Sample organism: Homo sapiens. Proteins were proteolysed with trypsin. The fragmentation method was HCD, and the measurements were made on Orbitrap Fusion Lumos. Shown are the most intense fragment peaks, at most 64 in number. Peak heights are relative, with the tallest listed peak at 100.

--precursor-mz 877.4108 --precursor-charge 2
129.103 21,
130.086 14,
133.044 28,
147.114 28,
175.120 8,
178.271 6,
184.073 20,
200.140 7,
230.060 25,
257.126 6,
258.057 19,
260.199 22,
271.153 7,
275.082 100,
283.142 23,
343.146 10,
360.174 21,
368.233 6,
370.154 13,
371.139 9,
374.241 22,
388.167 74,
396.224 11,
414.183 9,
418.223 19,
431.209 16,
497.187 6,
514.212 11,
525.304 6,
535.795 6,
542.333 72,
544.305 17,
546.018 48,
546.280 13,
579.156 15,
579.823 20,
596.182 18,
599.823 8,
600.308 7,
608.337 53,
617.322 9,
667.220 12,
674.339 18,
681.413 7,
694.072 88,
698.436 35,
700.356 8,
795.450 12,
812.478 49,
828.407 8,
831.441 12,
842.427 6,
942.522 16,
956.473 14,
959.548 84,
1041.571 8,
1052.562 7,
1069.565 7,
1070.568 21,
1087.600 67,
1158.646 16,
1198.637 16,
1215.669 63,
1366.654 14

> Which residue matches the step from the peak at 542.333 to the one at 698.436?
gap=156.103; residue=arginine (R); residue mass=156.101

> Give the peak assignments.
y1-H2O	129.103
y1-NH3	130.086
a1	133.044
y1	147.114
int. GAQ	257.126
b2-NH3	258.057
y2	260.199
int. NR	271.153
b2	275.082
int. PAN	283.142
a3	360.174
b3-H2O	370.154
b3-NH3	371.139
y3	374.241
b3	388.167
int. PANL	396.224
int. FNR	418.223
y5-NH3	525.304
y9-NH3(2+)	535.795
y5	542.333
y9(2+)	544.305
int. QFNR	546.280
b5-NH3	579.156
y10(2+)	579.823
b5	596.182
y11-NH3(2+)	599.823
y11(2+)	608.337
b6	667.220
y6-NH3	681.413
y6	698.436
y7-NH3	795.450
y7	812.478
y8-NH3	942.522
y8	959.548
y9-NH3	1070.568
y9	1087.600
y10	1158.646
y11-NH3	1198.637
y11	1215.669
y12	1366.654

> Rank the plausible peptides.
{"C[Carbamidomethyl]NIC[Trioxidation]GAQFNRPANLK": "good"}